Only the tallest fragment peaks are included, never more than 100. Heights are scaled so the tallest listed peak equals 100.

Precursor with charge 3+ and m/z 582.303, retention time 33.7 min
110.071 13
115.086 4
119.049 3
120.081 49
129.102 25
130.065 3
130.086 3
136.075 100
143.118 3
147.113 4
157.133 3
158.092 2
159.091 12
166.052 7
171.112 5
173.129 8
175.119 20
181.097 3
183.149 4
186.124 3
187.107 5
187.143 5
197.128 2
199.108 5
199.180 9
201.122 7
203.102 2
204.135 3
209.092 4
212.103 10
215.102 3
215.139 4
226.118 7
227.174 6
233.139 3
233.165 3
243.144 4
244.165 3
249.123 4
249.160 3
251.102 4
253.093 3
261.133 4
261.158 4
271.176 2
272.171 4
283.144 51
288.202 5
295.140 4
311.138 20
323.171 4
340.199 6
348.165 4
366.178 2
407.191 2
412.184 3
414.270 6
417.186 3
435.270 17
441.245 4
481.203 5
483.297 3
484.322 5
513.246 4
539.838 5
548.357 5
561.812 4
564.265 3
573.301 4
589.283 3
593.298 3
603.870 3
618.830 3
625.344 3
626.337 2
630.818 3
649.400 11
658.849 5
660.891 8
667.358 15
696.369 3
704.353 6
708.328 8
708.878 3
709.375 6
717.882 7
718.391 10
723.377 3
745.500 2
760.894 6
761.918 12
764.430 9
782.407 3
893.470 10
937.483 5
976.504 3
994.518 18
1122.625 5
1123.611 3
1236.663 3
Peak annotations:
y(1) 175.12
y(2) 288.20
y(3) 435.27
y(4) 548.36
y(5) 649.40
y(6) 764.43
y(7) 893.47
y(8) 994.52
y(9)(2+) 561.81
y(10) 1236.66
y(10)(2+) 618.83
y(11)(2+) 667.36
y(12)(2+) 717.88
b(2) 311.14
b(3) 412.18
y(1)-NH3 158.09
y(2)-NH3 271.18
y(8)-H2O 976.50
y(11)-NH3(2+) 658.85
y(12)-H2O(2+) 708.88
y(12)-NH3(2+) 709.38
y(13)-H2O(2+) 782.41
a(2) 283.14
int. TP-CO 171.11
int. TP-H2O 181.10
int. TI-CO 187.14
int. TI-H2O 197.13
int. TP 199.11
int. PN 212.10
int. TI 215.14
int. IF-CO 233.17
int. NK 243.14
int. FT 249.12
int. IF 261.16
int. PNK 340.20
int. TPNK 441.25
imm(F) 120.08
imm(Y) 136.08
Sequence: YFTPNKTEDTIFLR, probability 99%
Modifications: none
Chemical formula: C81H121N19O24
Monoisotopic mass: 1743.8832 Da
Bonds covered: 12 of 13
Measured neutral mass: 1743.887 Da

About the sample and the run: The sample originates from Homo sapiens. Sample conditions: material: urine; clinical group: healthy; extract: protein fraction (ultrafiltration retentate, digested); fraction: fraction 6; method: LC-MS/MS, Q Exactive. Fragmented using HCD.